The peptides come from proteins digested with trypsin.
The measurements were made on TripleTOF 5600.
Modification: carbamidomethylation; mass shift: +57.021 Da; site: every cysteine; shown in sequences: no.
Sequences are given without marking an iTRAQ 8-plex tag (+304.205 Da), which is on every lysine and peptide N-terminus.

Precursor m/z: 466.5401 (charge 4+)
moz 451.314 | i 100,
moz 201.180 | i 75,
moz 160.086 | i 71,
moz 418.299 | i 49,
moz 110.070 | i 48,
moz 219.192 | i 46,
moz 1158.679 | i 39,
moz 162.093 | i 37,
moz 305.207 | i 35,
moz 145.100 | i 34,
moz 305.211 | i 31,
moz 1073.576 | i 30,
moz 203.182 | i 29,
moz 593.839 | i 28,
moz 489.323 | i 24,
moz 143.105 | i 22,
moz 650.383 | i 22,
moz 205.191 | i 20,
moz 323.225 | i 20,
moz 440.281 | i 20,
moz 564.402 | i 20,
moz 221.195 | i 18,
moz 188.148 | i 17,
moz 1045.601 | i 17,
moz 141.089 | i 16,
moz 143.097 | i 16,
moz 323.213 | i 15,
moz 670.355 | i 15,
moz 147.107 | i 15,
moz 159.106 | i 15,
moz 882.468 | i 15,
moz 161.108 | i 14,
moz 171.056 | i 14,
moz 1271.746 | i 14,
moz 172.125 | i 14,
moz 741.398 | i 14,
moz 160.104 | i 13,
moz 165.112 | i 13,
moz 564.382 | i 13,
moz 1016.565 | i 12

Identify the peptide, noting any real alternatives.
#1 LAPDRESLLLK (confidence 99%)

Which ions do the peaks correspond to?
y1 +K 451.314; y2 +L 564.402; b1 +L 418.299; b7 1073.576; b8 2+ +L 593.839; b9 2+ +L 650.383; intact tag 305.211

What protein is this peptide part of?
Rho GTPase-activating protein 5 (Arhgap5, P97393), residues 534 to 544.

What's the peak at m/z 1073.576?
The ion observed at m/z 1073.576 is b7. It represents the first 7 residues (LAPDRES), charge 1+.

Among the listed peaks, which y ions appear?
y1 and y2.